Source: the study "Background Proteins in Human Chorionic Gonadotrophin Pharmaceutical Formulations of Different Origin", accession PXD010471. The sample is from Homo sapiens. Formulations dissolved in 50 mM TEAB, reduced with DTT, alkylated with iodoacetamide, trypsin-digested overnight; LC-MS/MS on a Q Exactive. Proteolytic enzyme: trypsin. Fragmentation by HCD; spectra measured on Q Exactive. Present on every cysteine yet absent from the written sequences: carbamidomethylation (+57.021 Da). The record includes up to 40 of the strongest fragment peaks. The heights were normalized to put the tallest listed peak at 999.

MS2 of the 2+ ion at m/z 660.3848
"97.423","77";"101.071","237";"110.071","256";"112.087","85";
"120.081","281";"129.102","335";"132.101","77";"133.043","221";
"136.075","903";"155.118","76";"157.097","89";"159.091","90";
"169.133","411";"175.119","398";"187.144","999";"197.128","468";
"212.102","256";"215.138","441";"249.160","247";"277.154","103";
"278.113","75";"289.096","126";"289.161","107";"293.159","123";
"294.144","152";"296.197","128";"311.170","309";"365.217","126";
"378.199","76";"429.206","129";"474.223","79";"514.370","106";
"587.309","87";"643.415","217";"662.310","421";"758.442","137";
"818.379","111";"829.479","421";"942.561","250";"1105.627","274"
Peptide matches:
#1 TLYLADEIIIR (high)
Theoretical neutral mass: 1318.7497 Da
Mass error: +4.1 ppm
Matched intensity: 54%
Backbone bonds with an ion: 7 of 10
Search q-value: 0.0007
Neutral mass: 1318.755 Da
Residues the ladder does not order: T1-L2
Labelled peaks: 187.144 (a2) | 136.075 (Imm-Y) | 197.128 (b2-H2O) | 215.138 (b2) | 829.479 (y7) | 175.119 (y1) | 1105.627 (y9) | 942.561 (y8) | 249.160 (internal LY-CO) | 643.415 (y5) | 758.442 (y6) | 514.370 (y4) | 277.154 (internal LY) | 112.087 (Imm-R-NH3) | 378.199 (b3)